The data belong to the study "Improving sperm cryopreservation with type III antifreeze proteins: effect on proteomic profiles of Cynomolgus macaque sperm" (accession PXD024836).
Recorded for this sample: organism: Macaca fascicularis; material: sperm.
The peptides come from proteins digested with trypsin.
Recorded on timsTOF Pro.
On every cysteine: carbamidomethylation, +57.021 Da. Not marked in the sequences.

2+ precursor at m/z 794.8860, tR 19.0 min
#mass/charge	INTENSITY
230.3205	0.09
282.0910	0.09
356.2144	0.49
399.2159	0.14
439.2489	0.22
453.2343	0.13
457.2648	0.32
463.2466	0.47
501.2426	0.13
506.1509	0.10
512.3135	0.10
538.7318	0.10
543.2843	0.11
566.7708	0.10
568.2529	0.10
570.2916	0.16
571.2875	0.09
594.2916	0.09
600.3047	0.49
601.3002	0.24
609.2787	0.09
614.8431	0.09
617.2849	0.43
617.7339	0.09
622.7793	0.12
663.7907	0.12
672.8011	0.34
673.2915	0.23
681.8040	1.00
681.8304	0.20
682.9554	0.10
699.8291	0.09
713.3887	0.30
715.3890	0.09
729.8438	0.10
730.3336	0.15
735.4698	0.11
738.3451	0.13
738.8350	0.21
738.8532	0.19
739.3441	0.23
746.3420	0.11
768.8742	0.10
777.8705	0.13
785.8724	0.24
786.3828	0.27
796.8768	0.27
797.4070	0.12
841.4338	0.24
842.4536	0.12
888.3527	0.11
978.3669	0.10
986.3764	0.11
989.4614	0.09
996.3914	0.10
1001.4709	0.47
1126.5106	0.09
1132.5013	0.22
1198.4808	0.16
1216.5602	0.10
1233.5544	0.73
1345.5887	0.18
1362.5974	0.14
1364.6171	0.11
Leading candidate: LLETMCQLHNTTK
Assignment confidence: firm
Elemental formula: C66H113N19O22S2
Precursor mass error: -11.0 ppm
Intensity explained: 61%
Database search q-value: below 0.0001
Residues whose order the peaks leave open: N10-K13
Explained peaks:
* 356.21 = b3
* 439.25 = b4-18
* 457.26 = b4
* 463.25 = y4
* 501.24 = y8(2+)
* 570.29 = b5-18
* 600.30 = y5
* 617.28 = y10(2+)
* 672.80 = y11-18(2+)
* 673.29 = y11-17(2+)
* 681.80 = y11(2+)
* 713.39 = y6
* 729.84 = y12-17(2+)
* 738.35 = y12(2+)
* 738.85 = y12(2+) iso1
* 785.87 = precursor-18(2+)
* 786.38 = precursor-17(2+)
* 841.43 = y7
* 989.46 = b8
* 1001.47 = y8
* 1126.51 = b9
* 1132.50 = y9
* 1233.55 = y10
* 1345.59 = y11-17
* 1362.60 = y11